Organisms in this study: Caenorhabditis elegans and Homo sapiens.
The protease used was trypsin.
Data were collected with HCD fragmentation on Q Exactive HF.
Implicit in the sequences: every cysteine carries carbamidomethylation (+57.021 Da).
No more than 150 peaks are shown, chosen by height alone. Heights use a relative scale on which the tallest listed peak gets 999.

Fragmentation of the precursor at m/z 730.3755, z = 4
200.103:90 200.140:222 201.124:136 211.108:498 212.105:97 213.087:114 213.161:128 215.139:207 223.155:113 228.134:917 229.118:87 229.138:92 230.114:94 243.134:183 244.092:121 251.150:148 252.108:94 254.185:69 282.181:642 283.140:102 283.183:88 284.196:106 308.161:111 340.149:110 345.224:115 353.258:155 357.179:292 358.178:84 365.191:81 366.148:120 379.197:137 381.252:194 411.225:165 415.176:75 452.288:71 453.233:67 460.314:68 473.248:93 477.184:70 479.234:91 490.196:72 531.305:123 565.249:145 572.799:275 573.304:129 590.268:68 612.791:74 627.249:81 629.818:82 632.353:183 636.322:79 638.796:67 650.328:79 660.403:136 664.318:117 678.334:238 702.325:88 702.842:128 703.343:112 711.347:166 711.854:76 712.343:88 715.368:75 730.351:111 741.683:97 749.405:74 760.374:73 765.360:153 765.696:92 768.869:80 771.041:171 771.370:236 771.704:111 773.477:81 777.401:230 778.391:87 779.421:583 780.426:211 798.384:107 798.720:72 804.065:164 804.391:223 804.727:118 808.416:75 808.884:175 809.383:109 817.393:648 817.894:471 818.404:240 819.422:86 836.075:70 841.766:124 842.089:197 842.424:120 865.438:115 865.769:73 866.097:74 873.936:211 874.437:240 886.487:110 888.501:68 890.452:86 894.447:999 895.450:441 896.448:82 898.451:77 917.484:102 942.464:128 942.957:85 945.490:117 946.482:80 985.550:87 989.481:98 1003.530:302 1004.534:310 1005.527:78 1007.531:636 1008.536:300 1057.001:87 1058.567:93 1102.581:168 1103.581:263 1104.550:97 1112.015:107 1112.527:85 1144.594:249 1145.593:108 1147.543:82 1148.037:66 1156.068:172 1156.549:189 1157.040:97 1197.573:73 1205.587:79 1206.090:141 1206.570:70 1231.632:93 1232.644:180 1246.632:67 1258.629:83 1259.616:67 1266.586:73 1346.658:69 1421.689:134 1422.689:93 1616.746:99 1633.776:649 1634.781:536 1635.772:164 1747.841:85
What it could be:
  LNPAIVAQNNHLPDYNHLDFTWGLR 0.99
Modified residues: none; Formula: C133H196N38O37; Monoisotopic mass: 2917.4624 Da; Mass error: +3.6 ppm; Share of listed intensity explained: 63%; Bond coverage: 18 of 24; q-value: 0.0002; Residues the ladder does not order: L1-N2, A7-N10, G23-R25
Ion assignments: int AQ = 200.103 | a(2) = 200.140 | int LD-CO = 201.124 | b(2)-NH3 = 211.108 | int NP = 212.105 | int PD = 213.087 | int IV = 213.161 | int HL-CO = 223.155 | b(2) = 228.134 | int LD = 229.118 | b(2) M+1 = 229.138 | int HL = 251.150 | int NH = 252.108 | int PAI = 282.181 | int NPA = 283.140 | int PAI M+1 = 283.183 | int AIV = 284.196 | b(3)-NH3 = 308.161 | y(3) = 345.224 | int NHL = 365.191 | b(4)-NH3 = 379.197 | int PAIV = 381.252 | int YNH = 415.176 | int PAIVA = 452.288 | int NNHL = 479.234 | int PDYN = 490.196 | y(4) = 531.305 | y(9)(2+) = 572.799 | y(9)(2+) M+1 = 573.304 | int PDYNH = 627.249 | y(10)(2+) = 629.818 | y(5) = 632.353 | y(11)-NH3(2+) = 702.842 | y(11)-NH3(2+) M+1 = 703.343 | y(11)(2+) = 711.347 | y(11)(2+) M+1 = 711.854 | b(14)(2+) = 749.405 | y(12)(2+) = 768.869 | y(19)(3+) = 771.041 | y(19)(3+) M+1 = 771.370 | y(19)(3+) M+2 = 771.704 | y(6) = 779.421 | y(6) M+1 = 780.426 | y(20)(3+) = 804.065 | y(13)-NH3(2+) = 808.884 | y(13)-NH3(2+) M+1 = 809.383 | y(13)(2+) = 817.393 | y(13)(2+) M+1 = 817.894 | y(21)(3+) = 841.766 | y(22)(3+) = 865.438 | y(22)(3+) M+1 = 865.769 | y(22)(3+) M+2 = 866.097 | y(14)(2+) = 873.936 | y(14)(2+) M+1 = 874.437 | y(7) = 894.447 | y(7) M+1 = 895.450 | y(7) M+2 = 896.448 | y(15)(2+) = 942.464 | y(8) = 1007.531 | y(8) M+1 = 1008.536 | y(18)-NH3(2+) = 1112.015 | y(9) = 1144.594 | y(9) M+1 = 1145.593 | y(19)-NH3(2+) = 1147.543 | y(19)-NH3(2+) M+1 = 1148.037 | y(19)(2+) = 1156.068 | y(20)(2+) = 1205.587 | y(20)(2+) M+1 = 1206.090 | y(10) = 1258.629 | y(11) = 1421.689 | y(11) M+1 = 1422.689 | y(13)-NH3 = 1616.746 | y(13) = 1633.776 | y(13) M+1 = 1634.781 | y(13) M+2 = 1635.772